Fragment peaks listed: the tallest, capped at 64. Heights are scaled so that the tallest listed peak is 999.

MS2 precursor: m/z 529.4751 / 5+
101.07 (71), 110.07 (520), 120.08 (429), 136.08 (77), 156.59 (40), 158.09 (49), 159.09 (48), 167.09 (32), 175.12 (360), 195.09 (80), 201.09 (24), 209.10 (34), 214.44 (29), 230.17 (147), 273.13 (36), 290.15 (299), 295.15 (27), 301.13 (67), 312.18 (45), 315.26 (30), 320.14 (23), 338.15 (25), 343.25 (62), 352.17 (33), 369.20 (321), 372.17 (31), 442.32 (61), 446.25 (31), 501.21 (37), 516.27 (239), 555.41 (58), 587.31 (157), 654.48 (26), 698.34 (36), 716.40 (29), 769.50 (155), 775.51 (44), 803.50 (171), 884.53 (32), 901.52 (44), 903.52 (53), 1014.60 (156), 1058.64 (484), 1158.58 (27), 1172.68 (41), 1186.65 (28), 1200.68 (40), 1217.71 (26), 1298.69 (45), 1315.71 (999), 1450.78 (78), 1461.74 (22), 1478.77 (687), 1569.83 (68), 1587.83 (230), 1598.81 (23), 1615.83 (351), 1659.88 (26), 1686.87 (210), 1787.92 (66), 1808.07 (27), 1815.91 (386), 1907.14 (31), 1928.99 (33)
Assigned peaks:
immonium Q 101.07
immonium H 110.07
immonium F 120.08
immonium Y 136.08
y2++ 156.59
y1-NH3 158.09
immonium W 159.09
internal GH-CO 167.09
y1 175.12
internal GH 195.09
internal AE 201.09
internal HA 209.10
whole tag 230.17
y2-NH3 295.15
internal NW 301.13
y2 312.18
internal HAE-H2O 320.14
internal HAE 338.15
y3-NH3 352.17
y3 369.20
internal YHA 372.17
b2 446.25
internal YHAE 501.21
y4 516.27
y5 587.31
y6-NH3 698.34
a3 775.51
b3 803.50
b5 1014.60
a6 1172.68
b6 1200.68
b7-NH3 1298.69
b7 1315.71
a8 1450.78
b8-NH3 1461.74
b8 1478.77
a9 1587.83
b9-NH3 1598.81
b9 1615.83
b10 1686.87
a11 1787.92
b11 1815.91
b12 1928.99
Proposed peptide: [TMT6plex]-SEK[TMT6plex]PNWDYHAEIQAFGHR - 99%
Mods: a TMT 6/10/11-plex tag on the N-terminus and a TMT 6/10/11-plex tag on K3; Theoretical neutral mass: 2642.3396 Da; Precursor error: -0.2 ppm; Explained intensity: 80%; Bonds covered: 15 of 17; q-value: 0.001; Organism: Homo sapiens; Measured neutral mass: 2642.339 Da; Residues whose order the peaks leave open: S1-E2, P4-N5

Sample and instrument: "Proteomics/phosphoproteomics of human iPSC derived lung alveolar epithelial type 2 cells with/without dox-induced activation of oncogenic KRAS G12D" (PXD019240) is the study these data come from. Taxonomy: Homo sapiens. Digestion enzyme: trypsin. Data were collected on Q Exactive HF-X. Charge deconvolution was applied to those fragments whose charge was readable.